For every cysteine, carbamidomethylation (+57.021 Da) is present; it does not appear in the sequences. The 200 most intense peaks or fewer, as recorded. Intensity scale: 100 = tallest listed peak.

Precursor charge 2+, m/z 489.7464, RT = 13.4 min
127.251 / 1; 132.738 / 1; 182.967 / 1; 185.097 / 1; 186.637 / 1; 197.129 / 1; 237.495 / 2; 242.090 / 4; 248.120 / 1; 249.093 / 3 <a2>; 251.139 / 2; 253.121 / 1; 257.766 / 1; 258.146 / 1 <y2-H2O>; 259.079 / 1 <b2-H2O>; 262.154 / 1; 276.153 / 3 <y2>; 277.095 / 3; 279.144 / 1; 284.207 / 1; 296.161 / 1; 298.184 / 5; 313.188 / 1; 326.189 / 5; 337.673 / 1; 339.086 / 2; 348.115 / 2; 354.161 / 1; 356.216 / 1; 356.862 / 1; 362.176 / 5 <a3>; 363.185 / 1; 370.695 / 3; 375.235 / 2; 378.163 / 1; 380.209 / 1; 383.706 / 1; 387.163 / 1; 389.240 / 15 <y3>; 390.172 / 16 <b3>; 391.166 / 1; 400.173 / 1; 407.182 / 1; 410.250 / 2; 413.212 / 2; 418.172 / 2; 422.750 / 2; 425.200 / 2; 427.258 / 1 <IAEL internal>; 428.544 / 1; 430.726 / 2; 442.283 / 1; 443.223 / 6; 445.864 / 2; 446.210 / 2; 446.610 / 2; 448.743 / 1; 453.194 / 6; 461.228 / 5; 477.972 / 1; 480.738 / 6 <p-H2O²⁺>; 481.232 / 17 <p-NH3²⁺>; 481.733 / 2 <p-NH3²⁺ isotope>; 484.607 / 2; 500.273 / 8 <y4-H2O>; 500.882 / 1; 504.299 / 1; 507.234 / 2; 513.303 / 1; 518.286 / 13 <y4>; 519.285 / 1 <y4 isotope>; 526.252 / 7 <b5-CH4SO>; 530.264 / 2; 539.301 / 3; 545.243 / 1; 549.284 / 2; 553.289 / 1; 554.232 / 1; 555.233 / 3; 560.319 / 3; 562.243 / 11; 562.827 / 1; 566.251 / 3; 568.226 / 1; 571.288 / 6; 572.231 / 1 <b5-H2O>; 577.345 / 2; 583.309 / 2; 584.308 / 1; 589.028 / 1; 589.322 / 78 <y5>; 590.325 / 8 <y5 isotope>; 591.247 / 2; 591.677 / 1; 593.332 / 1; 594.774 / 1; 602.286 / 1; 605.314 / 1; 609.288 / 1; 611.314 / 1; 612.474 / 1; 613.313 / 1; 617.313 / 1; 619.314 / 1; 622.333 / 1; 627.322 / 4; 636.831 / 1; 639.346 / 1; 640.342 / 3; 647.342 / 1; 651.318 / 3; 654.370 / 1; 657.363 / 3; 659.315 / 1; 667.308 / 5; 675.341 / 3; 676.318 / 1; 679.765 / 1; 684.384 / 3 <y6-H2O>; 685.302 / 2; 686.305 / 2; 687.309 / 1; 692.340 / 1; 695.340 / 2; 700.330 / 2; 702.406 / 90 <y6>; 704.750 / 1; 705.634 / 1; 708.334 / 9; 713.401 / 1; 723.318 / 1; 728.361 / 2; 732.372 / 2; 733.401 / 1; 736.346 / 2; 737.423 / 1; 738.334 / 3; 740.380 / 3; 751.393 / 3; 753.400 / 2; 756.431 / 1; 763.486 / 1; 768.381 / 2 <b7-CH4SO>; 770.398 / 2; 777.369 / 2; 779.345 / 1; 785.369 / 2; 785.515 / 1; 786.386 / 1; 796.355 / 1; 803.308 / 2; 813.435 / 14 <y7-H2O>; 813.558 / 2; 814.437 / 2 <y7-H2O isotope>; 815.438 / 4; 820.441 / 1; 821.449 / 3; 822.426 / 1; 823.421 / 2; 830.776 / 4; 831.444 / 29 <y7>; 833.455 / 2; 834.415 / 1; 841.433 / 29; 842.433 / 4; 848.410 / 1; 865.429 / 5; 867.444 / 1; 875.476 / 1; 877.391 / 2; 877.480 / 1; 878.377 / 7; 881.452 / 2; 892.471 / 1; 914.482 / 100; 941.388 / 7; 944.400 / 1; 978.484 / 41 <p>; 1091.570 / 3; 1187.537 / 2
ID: M[+15.9949]EIAELEK
ID confidence: 99%
Formula: C41H71N9O16S
Monoisotopic mass: 977.4739 Da
Explained intensity: 47%
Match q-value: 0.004
Measured neutral mass: 977.478 Da
Order not shown by the fragments: E7-K8

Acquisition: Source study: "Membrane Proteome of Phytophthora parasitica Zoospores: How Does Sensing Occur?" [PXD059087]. Taxon: Phytophthora nicotianae. Sample details: material: zoospore flagella membrane fraction; time: zoospore stage; medium: V8 liquid medium, then 2% water agar for 7 days, zoospores released in water; extract: membrane-enriched (Mem-PER), SDS-PAGE gel band in-gel tryptic digest. Enzyme: trypsin. Instrument | timsTOF Pro.